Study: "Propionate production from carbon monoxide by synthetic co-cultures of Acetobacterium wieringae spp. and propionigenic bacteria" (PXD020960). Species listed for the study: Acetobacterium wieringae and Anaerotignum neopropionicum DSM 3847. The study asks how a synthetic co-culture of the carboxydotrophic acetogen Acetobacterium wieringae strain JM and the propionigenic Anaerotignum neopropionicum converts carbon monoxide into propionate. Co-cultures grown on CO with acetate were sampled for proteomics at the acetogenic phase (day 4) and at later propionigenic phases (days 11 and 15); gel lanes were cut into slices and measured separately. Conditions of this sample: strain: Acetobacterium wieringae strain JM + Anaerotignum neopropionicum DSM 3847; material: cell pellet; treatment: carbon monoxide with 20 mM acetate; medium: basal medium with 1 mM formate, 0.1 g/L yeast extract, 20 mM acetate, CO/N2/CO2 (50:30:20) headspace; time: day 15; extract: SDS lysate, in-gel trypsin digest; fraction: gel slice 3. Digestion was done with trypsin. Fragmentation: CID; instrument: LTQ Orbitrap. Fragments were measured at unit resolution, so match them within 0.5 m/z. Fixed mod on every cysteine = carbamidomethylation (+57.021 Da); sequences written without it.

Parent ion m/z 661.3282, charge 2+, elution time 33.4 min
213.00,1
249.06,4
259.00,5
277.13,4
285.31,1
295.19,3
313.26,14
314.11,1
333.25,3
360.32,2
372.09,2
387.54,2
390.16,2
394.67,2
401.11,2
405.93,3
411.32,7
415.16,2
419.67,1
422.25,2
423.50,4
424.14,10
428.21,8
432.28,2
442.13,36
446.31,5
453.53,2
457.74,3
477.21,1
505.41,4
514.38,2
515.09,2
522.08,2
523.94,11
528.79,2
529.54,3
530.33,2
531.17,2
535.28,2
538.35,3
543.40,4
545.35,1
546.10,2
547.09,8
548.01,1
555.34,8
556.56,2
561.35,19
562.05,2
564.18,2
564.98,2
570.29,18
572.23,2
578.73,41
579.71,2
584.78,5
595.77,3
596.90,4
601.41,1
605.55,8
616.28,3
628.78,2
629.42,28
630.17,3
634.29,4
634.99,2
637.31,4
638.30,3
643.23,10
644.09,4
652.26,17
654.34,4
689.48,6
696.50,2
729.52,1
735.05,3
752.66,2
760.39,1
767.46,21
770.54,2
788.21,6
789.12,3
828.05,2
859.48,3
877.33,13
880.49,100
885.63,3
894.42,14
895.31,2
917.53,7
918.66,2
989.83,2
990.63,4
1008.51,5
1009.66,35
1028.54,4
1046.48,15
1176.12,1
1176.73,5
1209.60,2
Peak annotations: 295.19 = y2-18, 313.26 = y2, 411.32 = b4-17, 424.14 = y3-18, 428.21 = b4, 442.13 = y3, 555.34 = y4, 578.73 = b10^2+, 637.31 = b6-17, 652.26 = precursor-18^2+, 654.34 = b6, 767.46 = b7, 880.49 = b8, 894.42 = y7, 895.31 = y7 iso1, 990.63 = y8-18, 1008.51 = y8, 1009.66 = b9
Best candidate: KGQNPELIEM(+15.99)F
Certainty: fairly high, 90%
Competing matches: KGQNPELLEM(+15.99)F (very low, 5%)
The I/L forms fit the peaks equally well.
Calculated monoisotopic mass: 1320.6384 Da
Error: +2.6 ppm
Cleavages seen: 7 of 10
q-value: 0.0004
Observed mass: 1320.642 Da
Termini: one end was not made by the enzyme